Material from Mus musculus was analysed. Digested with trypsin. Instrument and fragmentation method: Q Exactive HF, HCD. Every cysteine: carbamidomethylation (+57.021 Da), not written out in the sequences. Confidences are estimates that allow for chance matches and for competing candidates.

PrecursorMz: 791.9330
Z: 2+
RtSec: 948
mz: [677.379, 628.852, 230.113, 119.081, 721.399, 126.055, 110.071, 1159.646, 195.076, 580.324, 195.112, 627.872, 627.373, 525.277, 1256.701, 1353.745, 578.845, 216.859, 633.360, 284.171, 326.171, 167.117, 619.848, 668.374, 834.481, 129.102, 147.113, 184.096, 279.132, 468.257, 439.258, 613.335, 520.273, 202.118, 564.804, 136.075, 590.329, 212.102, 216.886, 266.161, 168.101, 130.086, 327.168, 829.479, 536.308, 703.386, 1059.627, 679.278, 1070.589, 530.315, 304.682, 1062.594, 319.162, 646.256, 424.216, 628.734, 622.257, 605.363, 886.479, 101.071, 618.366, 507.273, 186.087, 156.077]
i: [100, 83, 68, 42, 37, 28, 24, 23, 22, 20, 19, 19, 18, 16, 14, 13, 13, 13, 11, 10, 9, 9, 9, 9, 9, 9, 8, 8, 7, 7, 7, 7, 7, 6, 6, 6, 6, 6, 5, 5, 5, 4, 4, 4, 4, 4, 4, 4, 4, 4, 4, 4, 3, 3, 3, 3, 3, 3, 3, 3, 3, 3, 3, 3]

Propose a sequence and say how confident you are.
TQPPPK(succ)LPVGPSHK
Certainty: 99%
Next best: none found

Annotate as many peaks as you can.
y1 (147.113) | y2 (284.171) | y4 (468.257) | y5 (525.277) | y7 (721.399) | y8 (834.481) | y9 (1062.594) | y10 (1159.646) | y10^2 (580.324) | y11 (1256.701) | y11^2 (628.852) | y12 (1353.745) | y12^2 (677.379) | b2 (230.113) | b3 (327.168) | b4 (424.216) | y1-H2O (129.102) | y1-NH3 (130.086) | y2-H2O (266.161) | y7-H2O (703.386) | y11-H2O^2 (619.848) | y12-H2O^2 (668.374) | b2-H2O (212.102) | a2 (202.118) | int PP-CO (167.117) | int PP (195.112) | int PK(succ) (326.171) | int PK(succ)L (439.258) | int PPPK(succ) (520.273) | int PPK(succ)L (536.308) | int PPPK(succ)L (633.360) | immonium Q (101.071) | immonium H (110.071)

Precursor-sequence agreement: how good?
The theoretical value, m/z 791.9330, yields a relative error of 0.0 ppm.

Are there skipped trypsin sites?
It has none.

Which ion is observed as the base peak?
For m/z 677.379, the assignment is y12^2: the last 12 residues (PPPKLPVGPSHK), charge 2+.

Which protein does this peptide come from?
NADH dehydrogenase [ubiquinone] 1 alpha subcomplex subunit 7 (Ndufa7, Q9Z1P6), residues 35 to 48.